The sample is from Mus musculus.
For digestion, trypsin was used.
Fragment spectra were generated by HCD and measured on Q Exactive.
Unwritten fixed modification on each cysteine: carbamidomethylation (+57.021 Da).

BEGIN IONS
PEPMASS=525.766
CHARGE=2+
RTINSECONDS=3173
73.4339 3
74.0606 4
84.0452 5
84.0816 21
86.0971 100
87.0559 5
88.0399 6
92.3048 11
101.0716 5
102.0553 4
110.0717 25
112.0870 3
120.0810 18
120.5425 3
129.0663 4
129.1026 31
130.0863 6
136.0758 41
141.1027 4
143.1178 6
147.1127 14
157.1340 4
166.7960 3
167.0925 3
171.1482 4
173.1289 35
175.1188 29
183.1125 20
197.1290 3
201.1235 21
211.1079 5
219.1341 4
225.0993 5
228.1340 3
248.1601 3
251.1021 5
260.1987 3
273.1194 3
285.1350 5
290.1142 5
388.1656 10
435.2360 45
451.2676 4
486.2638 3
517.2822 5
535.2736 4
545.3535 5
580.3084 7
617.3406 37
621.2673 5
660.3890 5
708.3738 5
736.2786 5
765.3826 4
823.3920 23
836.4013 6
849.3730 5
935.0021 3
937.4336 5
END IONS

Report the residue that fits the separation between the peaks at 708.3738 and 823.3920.
Observed 115.0182, residue mass 115.0269, matched to aspartate (D).

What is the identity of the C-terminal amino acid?
R (arginine).

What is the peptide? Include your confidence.
LNDQEYLR (99%)

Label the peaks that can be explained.
- Imm-E-H2O, 84.0452
- Imm-L/I, 86.0971
- Imm-N, 87.0559
- Imm-D, 88.0399
- Imm-Q, 101.0716
- Imm-E, 102.0553
- Imm-R-NH3, 112.0870
- Imm-Y, 136.0758
- y1, 175.1188
- b2-NH3, 211.1079
- b2, 228.1340
- y3, 451.2676
- y4, 580.3084
- y5, 708.3738
- y6, 823.3920
- y7, 937.4336

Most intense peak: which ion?
Identity of m/z 86.0971: Imm-L/I - the immonium ion of leucine or isoleucine.